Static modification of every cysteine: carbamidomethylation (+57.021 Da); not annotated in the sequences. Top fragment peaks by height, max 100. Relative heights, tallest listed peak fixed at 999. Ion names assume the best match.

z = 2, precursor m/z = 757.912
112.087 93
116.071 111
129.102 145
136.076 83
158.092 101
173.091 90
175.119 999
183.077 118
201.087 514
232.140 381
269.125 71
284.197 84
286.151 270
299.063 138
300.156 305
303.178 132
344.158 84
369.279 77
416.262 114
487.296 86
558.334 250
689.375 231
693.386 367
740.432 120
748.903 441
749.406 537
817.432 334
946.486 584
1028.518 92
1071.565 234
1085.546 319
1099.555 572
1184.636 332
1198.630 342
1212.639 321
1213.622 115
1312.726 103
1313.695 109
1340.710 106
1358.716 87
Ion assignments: 112.087 imm. R-17, 158.092 y1-17, 173.091 a2, 175.119 y1, 183.077 b2-18, 201.087 b2, 284.197 int AVL, 286.151 y2-17, 300.156 b3, 303.178 y2, 416.262 y3, 487.296 y4, 558.334 y5, 689.375 y6, 693.386 y12(2+), 748.903 p-18(2+), 749.406 p-18(2+) M+1, 817.432 y7, 1028.518 b9, 1071.565 a10, 1085.546 y9-17, 1099.555 b10, 1184.636 a11, 1198.630 y10-17, 1212.639 b11, 1340.710 b12
Best hit: EAVLREQMAAIQR
Confidence in the match: almost certain
Next best: n/a
PTMs: none; Elemental formula: C63H111N21O20S; Theoretical neutral mass: 1513.8035 Da; Cleavages seen: 10 of 12; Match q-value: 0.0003; Residues the ladder does not order: L4-E6

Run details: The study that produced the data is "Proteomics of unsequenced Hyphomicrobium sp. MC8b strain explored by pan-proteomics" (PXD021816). Sample source (organism): Hyphomicrobium sp. MC8b. The peptides come from proteins digested with trypsin. The instrument used was Q Exactive HF.